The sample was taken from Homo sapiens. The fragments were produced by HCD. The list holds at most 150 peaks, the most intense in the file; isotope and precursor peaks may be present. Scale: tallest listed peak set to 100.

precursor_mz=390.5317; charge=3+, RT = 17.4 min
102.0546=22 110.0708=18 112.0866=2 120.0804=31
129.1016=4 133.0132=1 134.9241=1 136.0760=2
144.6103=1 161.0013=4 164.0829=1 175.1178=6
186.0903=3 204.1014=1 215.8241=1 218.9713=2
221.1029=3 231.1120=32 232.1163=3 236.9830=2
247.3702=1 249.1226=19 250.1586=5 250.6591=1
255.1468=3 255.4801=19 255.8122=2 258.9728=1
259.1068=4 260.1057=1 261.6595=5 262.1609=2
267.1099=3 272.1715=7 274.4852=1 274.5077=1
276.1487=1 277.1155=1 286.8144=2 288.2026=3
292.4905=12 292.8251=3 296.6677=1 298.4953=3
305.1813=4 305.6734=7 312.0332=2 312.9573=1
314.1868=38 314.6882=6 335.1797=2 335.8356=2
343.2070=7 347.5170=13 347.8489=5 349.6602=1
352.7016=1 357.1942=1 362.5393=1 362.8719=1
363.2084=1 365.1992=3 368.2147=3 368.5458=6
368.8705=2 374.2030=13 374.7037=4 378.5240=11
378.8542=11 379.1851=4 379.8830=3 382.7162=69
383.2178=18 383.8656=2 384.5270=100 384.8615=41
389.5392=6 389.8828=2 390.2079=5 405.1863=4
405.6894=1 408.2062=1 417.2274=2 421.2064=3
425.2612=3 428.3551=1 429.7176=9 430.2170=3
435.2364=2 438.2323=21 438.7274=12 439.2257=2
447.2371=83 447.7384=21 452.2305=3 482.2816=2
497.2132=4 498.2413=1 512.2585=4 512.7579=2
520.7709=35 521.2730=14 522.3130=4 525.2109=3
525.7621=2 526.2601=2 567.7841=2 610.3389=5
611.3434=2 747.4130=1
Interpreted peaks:
ion	m/z
y(1) +R	175.1178
y(2) +P	272.1715
y(3) +A	343.2070
y(4) 2+ +R	250.1586
y(5) 2+ +Q	314.1868
y(6) 2+ +H	382.7162
y(6) 3+	255.4801
y(7) 2+ +E	447.2371
y(7) 3+	298.4953
y(8) 2+ +F	520.7709
y(8) 3+	347.5170
b(2) +EF	277.1155
b(8) 2+	498.2413
y(2)-NH3	255.1468
y(4)-NH3	482.2816
y(5)-NH3	610.3389
y(5)-NH3 2+	305.6734
y(6)-NH3 2+	374.2030
y(7)-H2O 2+	438.2323
y(7)-NH3 2+	438.7274
y(8)-NH3 2+	512.2585
b(2)-H2O	259.1068
b(4)-H2O	525.2109
b(6)-H2O 2+	405.1863
a(1)	102.0546
a(2)	249.1226
precursor-H2O 3+	384.5270
int. EH	267.1099
imm. H	110.0708
imm. R-NH3	112.0866
imm. F	120.0804
y(4) 2+ iso1	250.6591
y(6) 3+ iso1	255.8122
y(5) 2+ iso1	314.6882
y(8) 3+ iso1	347.8489
y(6)-NH3 2+ iso1	374.7037
y(6) 2+ iso1	383.2178
precursor-H2O 3+ iso1	384.8615
b(6)-H2O 2+ iso1	405.6894
y(7)-NH3 2+ iso1	439.2257
y(7) 2+ iso1	447.7384
y(8)-NH3 2+ iso1	512.7579
y(8) 2+ iso1	521.2730
y(5)-NH3 iso1	611.3434
Top hit: EFEHQRAPR (very high)
Mods: none | Theoretical neutral mass: 1168.5738 Da | Matched intensity: 76% | Protein: Neutral alpha-glucosidase AB (GANAB, Q14697) | Protein positions: 177-185 | Organism: Homo sapiens | Stretches of unproven order: none